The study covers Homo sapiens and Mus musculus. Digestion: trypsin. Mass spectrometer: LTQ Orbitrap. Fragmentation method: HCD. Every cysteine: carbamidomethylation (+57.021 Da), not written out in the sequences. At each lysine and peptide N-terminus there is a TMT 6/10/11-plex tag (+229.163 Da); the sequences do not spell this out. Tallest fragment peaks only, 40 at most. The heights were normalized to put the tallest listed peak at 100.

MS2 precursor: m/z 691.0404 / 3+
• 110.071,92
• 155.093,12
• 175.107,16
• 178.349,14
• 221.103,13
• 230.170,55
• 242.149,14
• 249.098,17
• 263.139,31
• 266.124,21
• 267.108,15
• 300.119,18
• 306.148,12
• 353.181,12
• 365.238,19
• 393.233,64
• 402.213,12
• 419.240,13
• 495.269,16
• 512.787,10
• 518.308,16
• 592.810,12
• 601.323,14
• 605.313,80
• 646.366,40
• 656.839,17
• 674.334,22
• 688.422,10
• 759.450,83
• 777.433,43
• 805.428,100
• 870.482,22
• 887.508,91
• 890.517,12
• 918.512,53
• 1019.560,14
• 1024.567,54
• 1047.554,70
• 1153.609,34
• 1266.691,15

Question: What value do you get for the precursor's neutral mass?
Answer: The neutral mass is 2070.099 Da, from (m/z − 1.00728) × 3.

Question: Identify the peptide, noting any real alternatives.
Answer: YPDSILEHQIQVRPF, 0.99

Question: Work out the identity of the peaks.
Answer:
263.14: y2
419.24: y3
518.31: y4
646.37: y5
759.45: y6
887.51: y7
1024.57: y8
512.79: y8++
1153.61: y9
1266.69: y10
393.23: b1
605.31: b3
805.43: b5
918.51: b6
1047.55: b7
592.81: b8++
656.84: b9++
402.21: y3-NH3
870.48: y7-NH3
674.33: b4-H2O
365.24: a1
777.43: a5
890.52: a6
1019.56: a7
242.15: internal QI
249.10: internal EH-H2O
266.12: internal HQ
267.11: internal EH
300.12: internal PDS
110.07: immonium H
230.17: whole tag